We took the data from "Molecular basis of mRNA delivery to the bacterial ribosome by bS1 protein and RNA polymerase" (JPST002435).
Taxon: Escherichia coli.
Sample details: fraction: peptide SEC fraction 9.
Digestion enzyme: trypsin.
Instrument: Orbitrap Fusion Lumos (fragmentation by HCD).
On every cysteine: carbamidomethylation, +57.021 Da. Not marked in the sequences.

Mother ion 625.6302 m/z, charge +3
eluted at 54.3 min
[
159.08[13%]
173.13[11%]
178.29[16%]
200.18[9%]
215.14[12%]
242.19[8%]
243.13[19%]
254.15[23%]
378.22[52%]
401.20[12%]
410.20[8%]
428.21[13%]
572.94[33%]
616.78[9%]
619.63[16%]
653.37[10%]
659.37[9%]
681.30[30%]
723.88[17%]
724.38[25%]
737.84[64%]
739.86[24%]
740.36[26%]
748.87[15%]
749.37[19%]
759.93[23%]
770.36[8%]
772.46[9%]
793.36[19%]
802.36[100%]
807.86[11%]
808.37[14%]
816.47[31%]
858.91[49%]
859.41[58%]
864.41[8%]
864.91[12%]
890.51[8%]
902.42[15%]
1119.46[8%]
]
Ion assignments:
ion	m/z
y(9)	1119.46
y(10)^2+	616.78
y(11)^2+	681.30
y(12)^2+	737.84
y(13)^2+	802.36
y(14)^2+	858.91
y(14)^3+	572.94
y(15)^2+	902.42
b(2)	159.08
b(4)	401.20
y(13)-CH4SO^2+	770.36
y(13)-H2O^2+	793.36
b(3)-H2O	254.15
precursor-H2O^3+	619.63
internal IE-CO	215.14
internal IE	243.13
y(14)^2+ iso1	859.41
Sequence: ASIEIEIDHDVM(ox)TEEK
How sure: 0.90
Other possibilities: none in contention
Formula: C78H127N19O32S
Mass error: +3.9 ppm
Matched intensity: 56%
Bond coverage: 7 of 15
Neutral mass: 1873.869 Da